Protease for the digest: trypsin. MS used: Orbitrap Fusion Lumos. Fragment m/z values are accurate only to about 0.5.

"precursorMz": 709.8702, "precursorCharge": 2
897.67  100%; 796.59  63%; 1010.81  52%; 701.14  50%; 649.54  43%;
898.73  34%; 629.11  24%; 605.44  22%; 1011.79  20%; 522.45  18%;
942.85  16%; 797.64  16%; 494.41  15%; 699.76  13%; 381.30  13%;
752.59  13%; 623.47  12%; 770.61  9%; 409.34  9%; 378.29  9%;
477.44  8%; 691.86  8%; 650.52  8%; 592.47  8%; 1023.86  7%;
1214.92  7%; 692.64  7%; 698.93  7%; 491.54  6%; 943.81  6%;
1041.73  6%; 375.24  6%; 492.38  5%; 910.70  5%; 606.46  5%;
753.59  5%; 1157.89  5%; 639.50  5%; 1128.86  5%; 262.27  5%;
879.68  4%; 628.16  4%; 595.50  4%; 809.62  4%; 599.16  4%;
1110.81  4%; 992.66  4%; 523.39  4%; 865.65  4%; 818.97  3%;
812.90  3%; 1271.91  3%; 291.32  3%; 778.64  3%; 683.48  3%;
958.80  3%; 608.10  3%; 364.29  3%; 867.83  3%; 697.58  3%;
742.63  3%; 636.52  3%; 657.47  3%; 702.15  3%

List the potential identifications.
{"FGGFLTFGTLSSGK": "99%"}

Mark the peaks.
{"262.27": "b3", "291.32": "y3", "378.29": "y4", "381.30": "a4", "409.34": "b4", "491.54": "y5", "494.41": "a5", "522.45": "b5", "523.39": "b5 isotope", "592.47": "y6", "595.50": "a6", "605.44": "b6-18", "608.10": "y12^2", "623.47": "b6", "636.52": "y13^2", "649.54": "y7", "650.52": "y7 isotope", "701.14": "prec-18^2", "752.59": "b7-18", "753.59": "b7-18 isotope", "770.61": "b7", "778.64": "y8-18", "796.59": "y8", "797.64": "y8 isotope", "809.62": "b8-18", "879.68": "y9-18", "897.67": "y9", "898.73": "y9 isotope", "910.70": "b9-18", "992.66": "y10-18", "1010.81": "y10", "1011.79": "y10 isotope", "1041.73": "b10", "1110.81": "b11-18", "1128.86": "b11", "1157.89": "y11", "1214.92": "y12", "1271.91": "y13"}